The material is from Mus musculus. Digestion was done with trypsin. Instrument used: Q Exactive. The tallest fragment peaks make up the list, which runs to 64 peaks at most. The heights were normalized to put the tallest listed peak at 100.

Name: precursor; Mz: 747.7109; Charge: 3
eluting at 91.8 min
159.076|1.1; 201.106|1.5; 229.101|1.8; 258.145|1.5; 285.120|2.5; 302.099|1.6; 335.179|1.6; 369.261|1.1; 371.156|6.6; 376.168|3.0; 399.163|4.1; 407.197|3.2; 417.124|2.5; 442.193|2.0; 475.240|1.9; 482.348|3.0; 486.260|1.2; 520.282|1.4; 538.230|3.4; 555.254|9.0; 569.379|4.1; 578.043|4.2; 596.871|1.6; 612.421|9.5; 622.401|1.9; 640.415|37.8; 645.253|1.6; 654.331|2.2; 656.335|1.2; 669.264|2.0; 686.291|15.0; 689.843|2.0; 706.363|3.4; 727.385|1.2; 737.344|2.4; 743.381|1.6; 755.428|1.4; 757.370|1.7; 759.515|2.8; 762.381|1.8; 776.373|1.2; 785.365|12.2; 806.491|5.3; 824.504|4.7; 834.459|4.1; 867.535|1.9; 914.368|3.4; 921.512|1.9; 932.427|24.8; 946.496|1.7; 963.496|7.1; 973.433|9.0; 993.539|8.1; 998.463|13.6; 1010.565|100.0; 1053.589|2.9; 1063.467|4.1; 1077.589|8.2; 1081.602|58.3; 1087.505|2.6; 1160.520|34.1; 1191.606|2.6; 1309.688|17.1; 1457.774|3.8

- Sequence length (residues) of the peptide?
  21 residues in total.

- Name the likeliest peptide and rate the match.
  1) RVIISAPSADAPMFVMGVNHE | 0.99

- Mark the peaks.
  159.076: SA internal, 201.106: PM-28 internal, 229.101: PM internal, 285.120: y2, 369.261: b3, 371.156: PSAD internal, 376.168: PMF internal, 399.163: y3, 442.193: PSADA internal, 475.240: PMFV internal, 482.348: b4, 538.230: y5-17, 555.254: y5, 569.379: b5, 612.421: a6, 622.401: b6-18, 640.415: b6, 669.264: y6-17, 686.291: y6, 785.365: y7, 806.491: b8-18, 824.504: b8, 932.427: y8, 993.539: b10-17, 1010.565: b10, 1063.467: y9, 1081.602: b11, 1160.520: y10, 1309.688: b13

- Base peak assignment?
  m/z 1010.565 = b10; the first 10 residues (RVIISAPSAD), charge 1+.

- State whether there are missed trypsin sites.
  Missed after R1; count 1.